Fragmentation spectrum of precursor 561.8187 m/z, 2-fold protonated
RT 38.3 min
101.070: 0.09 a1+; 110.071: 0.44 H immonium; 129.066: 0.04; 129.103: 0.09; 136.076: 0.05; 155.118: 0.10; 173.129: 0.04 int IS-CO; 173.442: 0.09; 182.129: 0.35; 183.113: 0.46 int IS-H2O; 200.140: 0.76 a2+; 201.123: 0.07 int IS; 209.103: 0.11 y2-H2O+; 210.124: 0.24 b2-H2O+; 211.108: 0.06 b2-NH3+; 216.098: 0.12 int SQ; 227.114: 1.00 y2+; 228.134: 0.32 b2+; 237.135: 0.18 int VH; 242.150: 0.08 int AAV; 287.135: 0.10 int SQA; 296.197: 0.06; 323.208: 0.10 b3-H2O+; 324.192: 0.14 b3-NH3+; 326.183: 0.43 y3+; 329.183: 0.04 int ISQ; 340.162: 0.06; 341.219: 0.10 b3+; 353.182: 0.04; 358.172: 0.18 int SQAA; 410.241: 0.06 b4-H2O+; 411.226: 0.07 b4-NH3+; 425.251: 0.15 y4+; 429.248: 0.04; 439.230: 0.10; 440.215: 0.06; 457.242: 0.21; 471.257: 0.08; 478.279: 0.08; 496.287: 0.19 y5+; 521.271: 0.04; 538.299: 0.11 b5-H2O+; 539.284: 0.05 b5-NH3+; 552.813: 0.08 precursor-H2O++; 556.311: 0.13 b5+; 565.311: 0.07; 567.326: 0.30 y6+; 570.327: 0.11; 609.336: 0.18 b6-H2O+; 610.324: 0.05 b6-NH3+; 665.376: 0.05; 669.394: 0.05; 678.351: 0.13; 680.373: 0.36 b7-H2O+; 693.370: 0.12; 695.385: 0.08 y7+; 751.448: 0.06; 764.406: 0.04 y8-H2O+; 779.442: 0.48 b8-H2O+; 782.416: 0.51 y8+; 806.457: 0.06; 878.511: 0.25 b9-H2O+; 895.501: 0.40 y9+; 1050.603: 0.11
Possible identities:
  QVISQAAVVHA, probability 0.99
Modifications: none
Chemical formula: C49H83N15O15
Calculated monoisotopic mass: 1121.6193 Da
Error: +3.2 ppm
Cleavages seen: 8 of 10
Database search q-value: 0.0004
Protein match: Regulator of microtubule dynamics protein 1 (RMDN1, Q96DB5)
Stretches of unproven order: Q1-V2, H10-A11

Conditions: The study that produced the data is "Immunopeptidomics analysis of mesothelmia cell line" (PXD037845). The sample was sourced from Homo sapiens. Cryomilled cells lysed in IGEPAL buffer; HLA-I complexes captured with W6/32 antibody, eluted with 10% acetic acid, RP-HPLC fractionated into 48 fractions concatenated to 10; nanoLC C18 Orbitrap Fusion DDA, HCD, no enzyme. The peptides were not produced by a protease digestion step. The instrument used was Orbitrap Fusion.